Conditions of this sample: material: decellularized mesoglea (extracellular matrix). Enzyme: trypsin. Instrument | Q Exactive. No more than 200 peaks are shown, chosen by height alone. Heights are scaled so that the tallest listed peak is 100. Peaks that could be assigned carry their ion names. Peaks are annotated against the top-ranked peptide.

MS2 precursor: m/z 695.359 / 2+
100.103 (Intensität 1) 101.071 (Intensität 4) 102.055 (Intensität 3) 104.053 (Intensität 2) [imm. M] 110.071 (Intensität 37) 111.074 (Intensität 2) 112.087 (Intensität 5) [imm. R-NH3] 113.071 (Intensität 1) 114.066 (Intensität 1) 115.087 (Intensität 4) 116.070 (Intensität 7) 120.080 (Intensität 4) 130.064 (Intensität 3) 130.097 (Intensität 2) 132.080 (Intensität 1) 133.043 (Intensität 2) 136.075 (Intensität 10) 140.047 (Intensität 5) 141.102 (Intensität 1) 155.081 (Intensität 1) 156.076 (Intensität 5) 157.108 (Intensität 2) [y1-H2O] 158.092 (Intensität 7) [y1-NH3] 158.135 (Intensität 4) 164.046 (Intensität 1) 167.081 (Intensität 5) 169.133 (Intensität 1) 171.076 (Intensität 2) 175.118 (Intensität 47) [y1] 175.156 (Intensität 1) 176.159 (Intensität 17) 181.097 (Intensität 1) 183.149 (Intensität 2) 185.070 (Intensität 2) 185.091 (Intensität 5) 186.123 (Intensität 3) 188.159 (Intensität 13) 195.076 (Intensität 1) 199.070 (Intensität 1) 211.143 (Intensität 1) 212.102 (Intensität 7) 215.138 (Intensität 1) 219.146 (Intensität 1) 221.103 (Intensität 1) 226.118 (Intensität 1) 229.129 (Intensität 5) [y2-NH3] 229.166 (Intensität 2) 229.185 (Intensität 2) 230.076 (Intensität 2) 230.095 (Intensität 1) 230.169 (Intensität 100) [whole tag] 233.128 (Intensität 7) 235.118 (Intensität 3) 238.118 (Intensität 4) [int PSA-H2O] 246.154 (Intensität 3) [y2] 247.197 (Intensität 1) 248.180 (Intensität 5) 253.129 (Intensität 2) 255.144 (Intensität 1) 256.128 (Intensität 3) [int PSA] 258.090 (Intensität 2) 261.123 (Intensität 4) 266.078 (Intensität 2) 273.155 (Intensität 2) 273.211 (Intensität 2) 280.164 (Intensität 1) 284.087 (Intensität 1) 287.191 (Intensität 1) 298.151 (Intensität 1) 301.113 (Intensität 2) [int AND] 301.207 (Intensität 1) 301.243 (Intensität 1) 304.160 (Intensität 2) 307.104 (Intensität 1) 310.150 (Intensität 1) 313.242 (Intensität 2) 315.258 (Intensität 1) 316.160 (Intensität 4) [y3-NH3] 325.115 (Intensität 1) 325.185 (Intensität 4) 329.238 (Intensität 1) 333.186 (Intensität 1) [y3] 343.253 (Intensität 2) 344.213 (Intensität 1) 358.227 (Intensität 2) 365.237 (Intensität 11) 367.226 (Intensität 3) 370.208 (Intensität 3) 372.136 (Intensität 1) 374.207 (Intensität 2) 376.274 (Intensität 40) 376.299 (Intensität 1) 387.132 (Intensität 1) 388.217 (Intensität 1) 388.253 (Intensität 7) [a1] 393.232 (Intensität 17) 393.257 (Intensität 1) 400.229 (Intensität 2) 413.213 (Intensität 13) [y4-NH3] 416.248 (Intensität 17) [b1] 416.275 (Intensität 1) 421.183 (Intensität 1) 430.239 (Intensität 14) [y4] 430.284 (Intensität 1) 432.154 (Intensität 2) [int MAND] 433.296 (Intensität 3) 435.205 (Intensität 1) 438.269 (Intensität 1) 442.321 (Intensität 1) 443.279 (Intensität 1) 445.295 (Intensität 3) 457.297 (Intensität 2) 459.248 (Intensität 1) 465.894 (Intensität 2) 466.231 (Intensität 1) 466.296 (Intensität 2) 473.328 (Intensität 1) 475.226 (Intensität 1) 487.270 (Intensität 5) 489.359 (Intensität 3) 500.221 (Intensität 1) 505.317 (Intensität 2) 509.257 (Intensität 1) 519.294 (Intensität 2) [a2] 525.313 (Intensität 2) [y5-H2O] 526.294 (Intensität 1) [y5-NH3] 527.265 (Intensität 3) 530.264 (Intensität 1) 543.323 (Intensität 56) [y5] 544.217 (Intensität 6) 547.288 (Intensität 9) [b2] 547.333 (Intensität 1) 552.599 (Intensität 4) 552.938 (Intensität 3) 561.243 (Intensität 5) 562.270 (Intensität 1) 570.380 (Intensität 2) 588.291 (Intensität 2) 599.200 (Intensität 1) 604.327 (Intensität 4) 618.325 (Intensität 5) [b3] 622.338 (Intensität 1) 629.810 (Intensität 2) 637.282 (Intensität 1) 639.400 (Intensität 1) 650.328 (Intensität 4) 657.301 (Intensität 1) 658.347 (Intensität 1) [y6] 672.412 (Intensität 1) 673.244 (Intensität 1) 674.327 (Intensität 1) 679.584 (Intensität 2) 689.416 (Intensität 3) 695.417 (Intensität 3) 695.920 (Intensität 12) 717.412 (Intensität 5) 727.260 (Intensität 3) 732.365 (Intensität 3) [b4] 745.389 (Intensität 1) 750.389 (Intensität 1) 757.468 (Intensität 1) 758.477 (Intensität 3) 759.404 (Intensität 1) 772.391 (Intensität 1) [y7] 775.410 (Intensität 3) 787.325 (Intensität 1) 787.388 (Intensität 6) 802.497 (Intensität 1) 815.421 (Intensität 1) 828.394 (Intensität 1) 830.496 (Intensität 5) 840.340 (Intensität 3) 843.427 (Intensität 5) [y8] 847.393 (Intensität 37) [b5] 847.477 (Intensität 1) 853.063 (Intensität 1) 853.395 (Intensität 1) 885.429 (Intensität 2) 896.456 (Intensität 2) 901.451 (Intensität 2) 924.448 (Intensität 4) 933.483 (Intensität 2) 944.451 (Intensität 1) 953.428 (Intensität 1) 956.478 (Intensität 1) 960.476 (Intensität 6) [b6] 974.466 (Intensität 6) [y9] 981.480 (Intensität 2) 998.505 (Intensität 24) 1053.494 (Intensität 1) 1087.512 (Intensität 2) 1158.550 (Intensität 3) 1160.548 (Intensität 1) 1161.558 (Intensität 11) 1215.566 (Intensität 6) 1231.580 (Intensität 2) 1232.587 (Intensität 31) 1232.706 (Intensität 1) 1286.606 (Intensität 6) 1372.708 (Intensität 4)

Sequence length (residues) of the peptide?
Residue count: 10.

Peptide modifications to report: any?
Yes, this peptide has a TMT 6/10/11-plex tag on the N-terminus.

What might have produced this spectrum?
#1 [TMT6plex]-WMANDIPSAR: 99%